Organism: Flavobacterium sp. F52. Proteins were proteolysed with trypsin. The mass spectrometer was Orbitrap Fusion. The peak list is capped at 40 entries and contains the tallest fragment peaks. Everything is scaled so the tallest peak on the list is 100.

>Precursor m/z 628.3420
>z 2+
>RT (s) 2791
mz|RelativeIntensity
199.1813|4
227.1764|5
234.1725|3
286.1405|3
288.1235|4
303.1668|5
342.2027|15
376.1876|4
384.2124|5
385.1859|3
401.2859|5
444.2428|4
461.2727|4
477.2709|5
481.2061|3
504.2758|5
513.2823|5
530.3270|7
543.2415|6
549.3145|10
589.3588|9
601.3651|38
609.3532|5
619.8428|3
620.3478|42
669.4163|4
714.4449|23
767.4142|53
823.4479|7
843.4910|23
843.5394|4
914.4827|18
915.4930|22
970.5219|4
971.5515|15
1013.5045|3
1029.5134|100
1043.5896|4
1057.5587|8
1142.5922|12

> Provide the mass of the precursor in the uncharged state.
1254.669 Da; that is (m/z − 1.00728) times 2.

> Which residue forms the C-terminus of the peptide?
Arginine, written R.

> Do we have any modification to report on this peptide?
No reportable modification.

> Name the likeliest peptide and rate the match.
ILDFFANLFR
Confidence in the match: firm
Not ruled out: none in contention

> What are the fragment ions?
{"y8": 1029.5134, "y6": 767.4142, "y5": 620.3478, "y7": 914.4827, "b3": 342.2027, "y9": 1142.5922, "y4": 549.3145, "y6^2": 384.2124, "b2": 227.1764, "int LDF": 376.1876, "a2": 199.1813, "precursor-NH3^2": 619.8428, "int DFFA": 481.2061}